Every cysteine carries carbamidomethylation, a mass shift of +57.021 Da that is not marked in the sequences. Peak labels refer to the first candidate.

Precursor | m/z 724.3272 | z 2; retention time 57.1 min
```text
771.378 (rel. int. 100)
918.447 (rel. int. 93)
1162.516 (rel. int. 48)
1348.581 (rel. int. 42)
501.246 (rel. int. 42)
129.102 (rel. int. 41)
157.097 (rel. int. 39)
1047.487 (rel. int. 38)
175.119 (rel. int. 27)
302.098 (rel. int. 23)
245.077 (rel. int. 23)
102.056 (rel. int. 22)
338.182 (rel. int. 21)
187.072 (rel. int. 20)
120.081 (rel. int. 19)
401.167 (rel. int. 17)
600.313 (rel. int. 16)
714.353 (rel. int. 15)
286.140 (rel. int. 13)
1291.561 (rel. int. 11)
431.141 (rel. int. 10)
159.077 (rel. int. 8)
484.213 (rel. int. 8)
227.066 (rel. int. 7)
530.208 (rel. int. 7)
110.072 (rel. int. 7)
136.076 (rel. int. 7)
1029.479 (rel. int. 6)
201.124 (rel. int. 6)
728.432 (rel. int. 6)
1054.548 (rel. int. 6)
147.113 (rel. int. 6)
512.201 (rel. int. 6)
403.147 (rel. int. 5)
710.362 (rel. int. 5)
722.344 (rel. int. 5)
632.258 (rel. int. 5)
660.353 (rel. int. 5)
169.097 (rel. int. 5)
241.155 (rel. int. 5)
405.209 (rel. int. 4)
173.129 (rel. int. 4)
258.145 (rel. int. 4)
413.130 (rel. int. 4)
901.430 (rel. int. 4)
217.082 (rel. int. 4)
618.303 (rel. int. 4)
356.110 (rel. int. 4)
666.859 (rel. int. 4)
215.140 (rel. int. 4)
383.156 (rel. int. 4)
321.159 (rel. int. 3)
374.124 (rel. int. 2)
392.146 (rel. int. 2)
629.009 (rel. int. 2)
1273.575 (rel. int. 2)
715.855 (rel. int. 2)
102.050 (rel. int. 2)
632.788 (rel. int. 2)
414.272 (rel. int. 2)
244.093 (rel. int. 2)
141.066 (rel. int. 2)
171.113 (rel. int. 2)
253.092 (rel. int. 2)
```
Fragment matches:
mz,ion
771.378,y6
918.447,y7
1162.516,y9
1348.581,y11
501.246,y3
129.102,a2
157.097,b2
1047.487,y8
175.119,y1
302.098,GED internal
245.077,ED internal
102.056,imm(E)
338.182,y2
187.072,GE internal
120.081,imm(F)
401.167,b4
600.313,y4
714.353,y5
286.140,b3
1291.561,y10
431.141,GEDE internal
159.077,GE-CO internal
227.066,ED-H2O internal
530.208,b5
136.076,imm(Y)
1029.479,y8-H2O
512.201,b5-H2O
258.145,a3
217.082,ED-CO internal
383.156,b4-H2O
321.159,y2-NH3
392.146,DEF internal
Possible identities:
* VGEDEFGNVYYR [0.99]
Precursor mass error: -1.2 ppm; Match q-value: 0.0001; Order taken from the database: none

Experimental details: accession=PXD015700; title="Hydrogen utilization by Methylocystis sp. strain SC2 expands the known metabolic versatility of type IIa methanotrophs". The sample under study is from Methylocystis hydrogenophila. Recorded for this sample: strain: SC2; material: cells. Proteins were proteolysed with trypsin. MS/MS acquired on Q Exactive.